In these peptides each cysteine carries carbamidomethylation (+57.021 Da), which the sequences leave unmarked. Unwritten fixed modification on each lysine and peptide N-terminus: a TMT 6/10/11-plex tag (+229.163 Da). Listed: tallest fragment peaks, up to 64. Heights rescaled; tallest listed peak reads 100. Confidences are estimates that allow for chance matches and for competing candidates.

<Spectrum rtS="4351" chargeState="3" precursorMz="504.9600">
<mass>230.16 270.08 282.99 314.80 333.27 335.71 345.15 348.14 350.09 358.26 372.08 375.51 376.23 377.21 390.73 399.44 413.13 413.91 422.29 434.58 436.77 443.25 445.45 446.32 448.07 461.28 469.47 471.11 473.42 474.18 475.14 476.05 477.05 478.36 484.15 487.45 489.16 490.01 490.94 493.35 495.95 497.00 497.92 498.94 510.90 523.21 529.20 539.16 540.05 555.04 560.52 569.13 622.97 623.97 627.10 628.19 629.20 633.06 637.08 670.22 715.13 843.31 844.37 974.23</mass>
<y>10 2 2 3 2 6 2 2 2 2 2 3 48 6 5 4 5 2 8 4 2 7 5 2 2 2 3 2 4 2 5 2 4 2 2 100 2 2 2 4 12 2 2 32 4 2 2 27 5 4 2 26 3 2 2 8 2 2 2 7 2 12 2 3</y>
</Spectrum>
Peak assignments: y1 = 376.23, y1 M+1 = 377.21, b5-H2O 2+ = 413.13, b5 2+ = 422.29, y5 2+ = 443.25, b6 2+ = 487.45, p-H2O 3+ = 498.94, y2 = 539.16, y2 M+1 = 540.05, b7 2+ = 569.13, b3 = 628.19, b3 M+1 = 629.20, y3 = 670.22, b5 = 843.31, b5 M+1 = 844.37
ID: WIVSQMYK
Match probability: 99%
Lower-ranked matches: nothing close
Modifications: only the fixed ones
Formula: C66[13C]8H115N13[15N]2O16S
Calculated mass: 1511.8576 Da
Mass error: +0.4 ppm
Explained intensity: 67%
Species: Mus musculus
Neutral mass: 1511.858 Da
Order taken from the database: W1-V3, S4-Q5

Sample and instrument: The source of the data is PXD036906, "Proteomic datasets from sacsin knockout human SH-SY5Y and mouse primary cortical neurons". Species of origin: Mus musculus. Digestion: trypsin. Spectra were acquired by CID fragmentation. Fragment masses are of low resolution, good to about 0.5 m/z.